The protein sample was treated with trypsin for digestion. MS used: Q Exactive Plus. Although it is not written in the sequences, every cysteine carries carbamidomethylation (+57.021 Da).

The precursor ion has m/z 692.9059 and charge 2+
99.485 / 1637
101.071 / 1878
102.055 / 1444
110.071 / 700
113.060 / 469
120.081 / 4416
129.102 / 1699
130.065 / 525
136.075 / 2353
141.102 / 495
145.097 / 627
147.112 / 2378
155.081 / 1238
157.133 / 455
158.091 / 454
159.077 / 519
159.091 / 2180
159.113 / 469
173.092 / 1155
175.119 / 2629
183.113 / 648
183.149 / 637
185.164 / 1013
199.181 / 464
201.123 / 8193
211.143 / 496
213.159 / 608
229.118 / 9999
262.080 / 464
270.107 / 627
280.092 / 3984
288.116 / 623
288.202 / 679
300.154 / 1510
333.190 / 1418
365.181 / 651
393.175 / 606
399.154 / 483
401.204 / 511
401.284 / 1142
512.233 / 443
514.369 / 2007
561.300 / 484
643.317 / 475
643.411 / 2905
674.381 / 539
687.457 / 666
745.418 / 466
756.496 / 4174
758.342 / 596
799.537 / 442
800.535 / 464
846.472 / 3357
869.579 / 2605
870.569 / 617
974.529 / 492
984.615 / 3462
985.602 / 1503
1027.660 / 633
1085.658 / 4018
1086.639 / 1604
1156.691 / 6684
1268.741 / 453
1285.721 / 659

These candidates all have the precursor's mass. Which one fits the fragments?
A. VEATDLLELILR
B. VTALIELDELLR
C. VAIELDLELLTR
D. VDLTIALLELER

A
b and y ions matched to peaks: 14 for A, 5 for B, 2 for C and 2 for D.

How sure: confident, 99%
Labelled peaks:
- b2, 229.118
- a2, 201.123
- y10, 1156.691
- y6, 756.496
- y9, 1085.658
- y8, 984.615
- y5, 643.411
- y1, 175.119
- y7, 869.579
- y4, 514.369
- b3, 300.154
- immonium E, 102.055
- AT-H2O internal, 155.081
- AT internal, 173.092
- y3, 401.284
- y2, 288.202
- y11, 1285.721
- AT-CO internal, 145.097
- ATD-H2O internal, 270.107
- ATD internal, 288.116
- b4, 401.204
- y1-NH3, 158.091